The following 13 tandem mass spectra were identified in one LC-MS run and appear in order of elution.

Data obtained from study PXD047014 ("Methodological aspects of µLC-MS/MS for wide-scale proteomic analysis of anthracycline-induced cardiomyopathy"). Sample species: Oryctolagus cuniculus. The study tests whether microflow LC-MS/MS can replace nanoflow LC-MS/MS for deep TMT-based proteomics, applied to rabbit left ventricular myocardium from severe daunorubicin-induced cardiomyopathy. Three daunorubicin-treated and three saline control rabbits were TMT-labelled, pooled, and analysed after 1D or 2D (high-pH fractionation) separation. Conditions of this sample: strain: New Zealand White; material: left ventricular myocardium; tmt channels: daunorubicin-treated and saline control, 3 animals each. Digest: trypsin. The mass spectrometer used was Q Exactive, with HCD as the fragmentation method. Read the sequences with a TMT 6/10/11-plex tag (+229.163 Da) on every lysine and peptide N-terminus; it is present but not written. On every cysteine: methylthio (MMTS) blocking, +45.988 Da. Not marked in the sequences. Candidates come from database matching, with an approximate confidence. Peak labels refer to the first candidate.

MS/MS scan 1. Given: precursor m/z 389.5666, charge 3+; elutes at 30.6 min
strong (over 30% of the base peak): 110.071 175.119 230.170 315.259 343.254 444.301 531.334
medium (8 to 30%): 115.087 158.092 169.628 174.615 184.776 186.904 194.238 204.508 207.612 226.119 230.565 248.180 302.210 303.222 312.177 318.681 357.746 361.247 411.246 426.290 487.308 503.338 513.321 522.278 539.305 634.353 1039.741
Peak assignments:
175.119	y1+ +R
312.177	y2+ +H
411.246	y3+ +V
539.305	y4+ +Q
318.681	y5++ +P
343.254	b1+ +I
444.301	b2+ +T
531.334	b3+ +S
158.092	y1-NH3+
522.278	y4-NH3+
426.290	b2-H2O+
513.321	b3-H2O+
315.259	a1+
503.338	a3+
226.119	PQ internal
110.071	imm(H)
230.170	tag ion
Shortlist:
- ITSPQVHR (prob. 99%)
Monoisotopic mass: 1165.6770 Da | Cleavages seen: 7 of 7 | Organism: Oryctolagus cuniculus

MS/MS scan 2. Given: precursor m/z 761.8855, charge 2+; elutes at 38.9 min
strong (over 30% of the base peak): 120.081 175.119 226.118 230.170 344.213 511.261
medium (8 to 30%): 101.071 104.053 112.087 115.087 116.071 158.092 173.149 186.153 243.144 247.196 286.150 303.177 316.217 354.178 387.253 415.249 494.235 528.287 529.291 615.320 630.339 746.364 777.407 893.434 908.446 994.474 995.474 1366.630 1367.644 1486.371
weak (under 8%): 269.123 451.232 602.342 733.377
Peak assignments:
175.119	y1+ +R
303.177	y2+ +Q
528.287	y4+ +PQ
615.320	y5+ +S
746.364	y6+ +M
893.434	y7+ +F
994.474	y8+ +T
344.213	b1+ +N
415.249	b2+ +A
529.291	b3+ +N
630.339	b4+ +T
777.407	b5+ +F
908.446	b6+ +M
995.474	b7+ +S
158.092	y1-NH3+
286.150	y2-NH3+
511.261	y4-NH3+
316.217	a1+
387.253	a2+
602.342	a4+
226.118	PQ internal
354.178	PQQ internal
101.071	imm(Q)
104.053	imm(M)
112.087	imm(R-NH3)
120.081	imm(F)
230.170	tag ion
Shortlist:
- NANTFMSPQQR (prob. 99%)
Monoisotopic mass: 1521.7561 Da | Cleavages seen: 9 of 10 | Organism: Oryctolagus cuniculus

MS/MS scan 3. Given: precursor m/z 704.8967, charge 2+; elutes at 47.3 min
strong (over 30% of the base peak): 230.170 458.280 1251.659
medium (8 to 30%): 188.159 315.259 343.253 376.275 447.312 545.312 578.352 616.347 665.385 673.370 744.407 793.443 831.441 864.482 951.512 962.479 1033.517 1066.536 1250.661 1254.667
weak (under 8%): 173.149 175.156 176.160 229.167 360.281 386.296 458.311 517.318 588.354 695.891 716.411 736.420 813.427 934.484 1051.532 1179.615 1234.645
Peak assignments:
376.275	y1+ +K
447.312	y2+ +A
578.352	y3+ +M
665.385	y4+ +S
736.420	y5+ +A
793.443	y6+ +G
864.482	y7+ +A
951.512	y8+ +S
1066.536	y9+ +D
343.253	b1+ +L
458.280	b2+ +D
545.312	b3+ +S
616.347	b4+ +A
673.370	b5+ +G
744.407	b6+ +A
831.441	b7+ +S
962.479	b8+ +M
1033.517	b9+ +A
934.484	y8-NH3+
813.427	b7-H2O+
315.259	a1+
517.318	a3+
588.354	a4+
716.411	a6+
695.891	prec-H2O++
230.170	tag ion
Shortlist:
- LDSAGASMAK (prob. 99%)
Monoisotopic mass: 1407.7797 Da | Cleavages seen: 9 of 9 | Organism: Oryctolagus cuniculus

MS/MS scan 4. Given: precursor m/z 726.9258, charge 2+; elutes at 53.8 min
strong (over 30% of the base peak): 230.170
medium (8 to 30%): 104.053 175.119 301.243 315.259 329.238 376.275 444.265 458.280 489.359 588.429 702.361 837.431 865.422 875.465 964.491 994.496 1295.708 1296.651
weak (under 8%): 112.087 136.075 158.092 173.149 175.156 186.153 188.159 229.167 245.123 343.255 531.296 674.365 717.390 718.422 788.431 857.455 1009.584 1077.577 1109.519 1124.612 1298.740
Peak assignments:
376.275	y1+ +K
489.359	y2+ +L
588.429	y3+ +V
1009.584	y7+
1124.612	y8+ +D
329.238	b1+ +V
444.265	b2+ +D
531.296	b3+ +S
702.361	b5+ +GN
865.422	b6+ +Y
964.491	b7+ +V
1077.577	b8+ +L
301.243	a1+
674.365	a5+
837.431	a6+
136.075	imm(Y)
230.170	tag ion
Shortlist:
- VDSGNYVLK (prob. 99%)
Monoisotopic mass: 1451.8390 Da | Cleavages seen: 7 of 8
Another precursor seems to contribute: IDATSASMLASR [z=2] - y1+ 175.119, b2+ 458.280, b6+ 788.431, b7+ 875.465, y10+ 994.496, y11+ 1109.519

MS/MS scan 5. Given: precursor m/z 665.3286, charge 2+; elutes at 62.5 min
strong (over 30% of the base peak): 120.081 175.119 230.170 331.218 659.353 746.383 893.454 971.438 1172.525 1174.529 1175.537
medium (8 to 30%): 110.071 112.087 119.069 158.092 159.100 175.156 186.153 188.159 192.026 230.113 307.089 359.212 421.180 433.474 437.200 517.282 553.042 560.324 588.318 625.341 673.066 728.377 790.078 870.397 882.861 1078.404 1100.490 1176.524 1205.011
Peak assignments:
175.119	y1+ +R
437.200	y3+ +LC
870.397	y8+
971.438	y9+ +T
359.212	b1+ +E
517.282	b3+ +TG
588.318	b4+ +A
659.353	b5+ +A
746.383	b6+ +S
893.454	b7+ +F
158.092	y1-NH3+
307.089	y2-NH3+
728.377	b6-H2O+
331.218	a1+
560.324	a4+
230.113	TGA internal
112.087	imm(R-NH3)
120.081	imm(F)
230.170	tag ion
Shortlist:
- ETGAASFLCR (prob. 99%)
Monoisotopic mass: 1328.6420 Da | Cleavages seen: 8 of 9 | Organism: Oryctolagus cuniculus

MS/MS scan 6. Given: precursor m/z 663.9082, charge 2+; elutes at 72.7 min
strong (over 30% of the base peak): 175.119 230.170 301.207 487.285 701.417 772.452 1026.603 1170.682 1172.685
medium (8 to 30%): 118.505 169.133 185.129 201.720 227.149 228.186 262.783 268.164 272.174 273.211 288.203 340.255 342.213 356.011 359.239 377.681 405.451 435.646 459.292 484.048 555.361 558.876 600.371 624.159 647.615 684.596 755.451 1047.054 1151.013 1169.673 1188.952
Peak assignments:
175.119	y1+ +R
288.203	y2+ +L
359.239	y3+ +A
555.361	y5+ +PV
1026.603	y9+
301.207	b1+ +A
487.285	b2+ +W
600.371	b3+ +I
701.417	b4+ +T
772.452	b5+ +A
342.213	y3-NH3+
273.211	a1+
459.292	a2+
185.129	AL internal
268.164	APV internal
230.170	tag ion
Shortlist:
- AWITAPVALR (prob. 99%)
Monoisotopic mass: 1325.8022 Da | Cleavages seen: 8 of 9 | Organism: Oryctolagus cuniculus

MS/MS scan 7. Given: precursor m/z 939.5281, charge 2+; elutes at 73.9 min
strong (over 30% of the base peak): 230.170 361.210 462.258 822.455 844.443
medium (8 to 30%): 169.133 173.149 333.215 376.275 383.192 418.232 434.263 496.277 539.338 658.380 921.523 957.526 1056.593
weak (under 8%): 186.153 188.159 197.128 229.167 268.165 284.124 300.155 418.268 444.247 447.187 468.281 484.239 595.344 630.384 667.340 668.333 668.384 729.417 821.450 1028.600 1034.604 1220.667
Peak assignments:
376.275	y1+ +K
539.338	y2+ +Y
668.384	y3+ +E
822.455	y5+ +PG
921.523	y6+ +V
1034.604	y7+ +L
1220.667	y9+ +AD
361.210	b1+ +M
462.258	b2+ +T
658.380	b4+ +PV
729.417	b5+ +A
844.443	b6+ +D
957.526	b7+ +L
1056.593	b8+ +V
444.247	b2-H2O+
333.215	a1+
434.263	a2+
630.384	a4+
1028.600	a8+
169.133	PV-CO internal
197.128	PV internal
268.165	PVA internal
284.124	PGE internal
300.155	ADL internal
383.192	PVAD internal
447.187	PGEY internal
496.277	PVADL internal
595.344	PVADLV internal
230.170	tag ion
Shortlist:
- MTPVADLVPGEYK (prob. 99%)
Monoisotopic mass: 1877.0374 Da | Cleavages seen: 10 of 12

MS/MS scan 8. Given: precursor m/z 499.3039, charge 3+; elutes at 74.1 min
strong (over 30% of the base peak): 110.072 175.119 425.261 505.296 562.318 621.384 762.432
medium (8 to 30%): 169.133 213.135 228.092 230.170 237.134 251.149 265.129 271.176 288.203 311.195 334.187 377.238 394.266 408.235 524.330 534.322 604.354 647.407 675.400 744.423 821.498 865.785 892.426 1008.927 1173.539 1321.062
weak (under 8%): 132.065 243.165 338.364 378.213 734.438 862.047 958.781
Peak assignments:
175.119	y1+ +R
288.203	y2+ +L
425.261	y3+ +H
213.135	y3++
524.330	y4+ +V
621.384	y5+ +P
311.195	y5++
821.498	y7+ +SL
377.238	b1+ +F
505.296	b2+ +Q
562.318	b3+ +G
675.400	b4+ +L
762.432	b5+ +S
271.176	y2-NH3+
408.235	y3-NH3+
604.354	y5-NH3+
744.423	b5-H2O+
534.322	a3+
647.407	a4+
734.438	a5+
237.134	VH internal
251.149	HL internal
334.187	PVH internal
110.072	imm(H)
230.170	tag ion
Shortlist:
- FQGLSLPVHLR (prob. 99%)
Monoisotopic mass: 1494.8874 Da | Cleavages seen: 10 of 10 | Organism: Oryctolagus cuniculus

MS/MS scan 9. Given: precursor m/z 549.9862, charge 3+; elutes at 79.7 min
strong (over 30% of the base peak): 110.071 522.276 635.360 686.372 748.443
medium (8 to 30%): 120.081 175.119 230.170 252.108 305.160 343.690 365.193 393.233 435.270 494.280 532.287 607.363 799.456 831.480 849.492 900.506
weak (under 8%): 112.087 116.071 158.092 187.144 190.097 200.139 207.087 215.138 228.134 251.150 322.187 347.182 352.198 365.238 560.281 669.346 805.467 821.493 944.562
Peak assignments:
175.119	y1+ +R
322.187	y2+ +F
435.270	y3+ +L
686.372	y5+ +HN
343.690	y5++
799.456	y6+ +I
900.506	y7+ +T
393.233	b1+ +Y
522.276	b2+ +E
635.360	b3+ +I
748.443	b4+ +L
849.492	b5+ +T
158.092	y1-NH3+
305.160	y2-NH3+
532.287	y4-NH3+
669.346	y5-NH3+
831.480	b5-H2O+
944.562	b6-H2O+
365.238	a1+
494.280	a2+
607.363	a3+
821.493	a5+
187.144	LT-CO internal
200.139	NL-CO internal
215.138	LT internal
228.134	NL internal
251.150	IH internal
252.108	HN internal
352.198	TIH internal
365.193	IHN internal
110.071	imm(H)
112.087	imm(R-NH3)
120.081	imm(F)
230.170	tag ion
Shortlist:
- YEILTIHNLFR (prob. 99%)
Monoisotopic mass: 1646.9347 Da | Cleavages seen: 9 of 10 | Organism: Oryctolagus cuniculus

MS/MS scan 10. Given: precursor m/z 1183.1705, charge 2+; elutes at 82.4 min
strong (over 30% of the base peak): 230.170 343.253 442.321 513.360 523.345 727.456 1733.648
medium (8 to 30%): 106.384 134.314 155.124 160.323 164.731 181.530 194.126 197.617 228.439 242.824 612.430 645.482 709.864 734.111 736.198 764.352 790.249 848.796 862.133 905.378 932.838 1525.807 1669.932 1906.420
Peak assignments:
523.345	y2+ +FK
1525.807	y12+
343.253	b1+ +L
442.321	b2+ +V
513.360	b3+ +A
612.430	b4+ +V
727.456	b5+ +D
230.170	tag ion
Shortlist:
- LVAVDISPVETTSVSDFK (prob. 90%)
Monoisotopic mass: 2364.3194 Da | Cleavages seen: 7 of 17 | Organism: Oryctolagus cuniculus

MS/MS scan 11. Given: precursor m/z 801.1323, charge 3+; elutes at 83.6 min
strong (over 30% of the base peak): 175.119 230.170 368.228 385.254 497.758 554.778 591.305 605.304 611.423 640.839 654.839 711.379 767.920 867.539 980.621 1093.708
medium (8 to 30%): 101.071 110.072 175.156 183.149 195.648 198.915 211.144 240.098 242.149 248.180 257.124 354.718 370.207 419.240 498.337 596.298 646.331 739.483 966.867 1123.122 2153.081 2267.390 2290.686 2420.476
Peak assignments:
175.119	y1+ +R
385.254	y3+ +PL
498.337	y4+ +L
611.423	y5+ +L
739.483	y6+ +Q
867.539	y7+ +Q
980.621	y8+ +L
1093.708	y9+ +I
497.758	b4++
554.778	b5++ +N
605.304	b6++ +T
654.839	b7++ +V
711.379	b8++ +I
767.920	b9++ +L
368.228	y3-NH3+
596.298	b6-H2O++
183.149	LP-CO internal
211.144	LP internal
242.149	LQ internal
257.124	QQ internal
370.207	LQQ internal
101.071	imm(Q)
230.170	tag ion
Shortlist:
- CKEENTVILQQLLPLR (prob. 99%)
Monoisotopic mass: 2400.3639 Da | Cleavages seen: 11 of 15 | Organism: Oryctolagus cuniculus

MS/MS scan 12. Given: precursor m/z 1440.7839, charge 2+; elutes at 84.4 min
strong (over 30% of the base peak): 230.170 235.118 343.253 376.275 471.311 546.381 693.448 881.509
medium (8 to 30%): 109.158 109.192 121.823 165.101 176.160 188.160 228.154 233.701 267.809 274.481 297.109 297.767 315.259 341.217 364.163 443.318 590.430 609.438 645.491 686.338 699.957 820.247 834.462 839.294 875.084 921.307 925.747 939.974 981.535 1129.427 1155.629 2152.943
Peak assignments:
376.275	y1+ +K
546.381	y3+ +GI
693.448	y4+ +F
881.509	y6+ +GM
343.253	b1+ +L
471.311	b2+ +Q
834.462	b5+ +PHE
981.535	b6+ +F
315.259	a1+
443.318	a2+
235.118	PH internal
364.163	PHE internal
230.170	tag ion
Shortlist:
- LQPHEFQGGTFTISNLGMFGIK (prob. 90%)
Monoisotopic mass: 2879.5410 Da | Cleavages seen: 8 of 21 | Organism: Oryctolagus cuniculus

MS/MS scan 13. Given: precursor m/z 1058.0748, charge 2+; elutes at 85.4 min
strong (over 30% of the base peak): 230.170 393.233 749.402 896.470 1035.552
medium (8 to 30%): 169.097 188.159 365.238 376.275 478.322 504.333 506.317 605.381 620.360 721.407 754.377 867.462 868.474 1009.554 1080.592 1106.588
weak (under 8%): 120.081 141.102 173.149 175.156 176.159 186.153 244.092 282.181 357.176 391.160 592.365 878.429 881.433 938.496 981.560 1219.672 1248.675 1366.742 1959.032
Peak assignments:
376.275	y1+ +K
504.333	y2+ +Q
605.381	y3+ +T
754.377	y4+ +C
867.462	y5+ +L
938.496	y6+ +A
1035.552	y7+ +P
1106.588	y8+ +A
1219.672	y9+ +L
1366.742	y10+ +F
393.233	b1+ +Y
506.317	b2+ +I
620.360	b3+ +N
749.402	b4+ +E
896.470	b5+ +F
1009.554	b6+ +L
1080.592	b7+ +A
1248.675	b9+ +PA
365.238	a1+
478.322	a2+
592.365	a3+
721.407	a4+
868.474	a5+
981.560	a6+
141.102	AP-CO internal
169.097	AP internal
244.092	NE internal
282.181	LAP internal
357.176	INE internal
391.160	NEF internal
120.081	imm(F)
230.170	tag ion
Shortlist:
- YINEFLAPALCTQK (prob. 99%)
Monoisotopic mass: 2114.1310 Da | Cleavages seen: 13 of 13 | Organism: Oryctolagus cuniculus